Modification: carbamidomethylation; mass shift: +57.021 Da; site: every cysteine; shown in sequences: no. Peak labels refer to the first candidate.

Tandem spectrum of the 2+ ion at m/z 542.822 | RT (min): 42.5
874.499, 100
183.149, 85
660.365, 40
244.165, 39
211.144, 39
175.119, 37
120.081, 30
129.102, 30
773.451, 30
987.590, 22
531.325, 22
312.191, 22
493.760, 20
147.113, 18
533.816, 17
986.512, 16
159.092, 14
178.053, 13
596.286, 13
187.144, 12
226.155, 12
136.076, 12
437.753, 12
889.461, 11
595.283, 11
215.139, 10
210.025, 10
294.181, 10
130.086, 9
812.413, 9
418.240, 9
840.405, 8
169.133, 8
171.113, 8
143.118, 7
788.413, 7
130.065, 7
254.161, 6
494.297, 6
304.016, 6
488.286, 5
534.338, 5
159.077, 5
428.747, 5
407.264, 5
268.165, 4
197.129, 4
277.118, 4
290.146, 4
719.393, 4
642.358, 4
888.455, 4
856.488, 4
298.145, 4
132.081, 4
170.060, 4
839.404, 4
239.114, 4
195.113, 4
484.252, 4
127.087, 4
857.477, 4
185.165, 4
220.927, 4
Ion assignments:
175.119: y1
290.146: y2
418.240: y3
531.325: y4
660.365: y5
773.451: y6
874.499: y7
437.753: y7(2+)
987.590: y8
494.297: y8(2+)
211.144: b2
312.191: b3
642.358: y5-18
856.488: y7-18
857.477: y7-17
428.747: y7-18(2+)
294.181: b3-18
407.264: b4-18
183.149: a2
533.816: parent-18(2+)
187.144: int LT-28
197.129: int LT-18
215.139: int LT
Peptide: PLTIEIKDR
Estimated probability: 0.99
Calculated mass: 1083.6288 Da; Backbone bonds with an ion: 8 of 8; From protein: T-cell leukemia/lymphoma protein 1A (TCL1A, P56279); Residues: 36-44; Observed mass: 1083.629 Da; Residues whose order the peaks leave open: none

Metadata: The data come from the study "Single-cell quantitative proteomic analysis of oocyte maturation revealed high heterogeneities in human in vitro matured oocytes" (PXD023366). The specimen is from Homo sapiens. Recorded for this sample: material: oocyte (single cell); time: metaphase II; treatment: in vivo maturation. The peptides result from digestion with trypsin. The mass spectrometer used was Q Exactive HF, with HCD as the fragmentation method.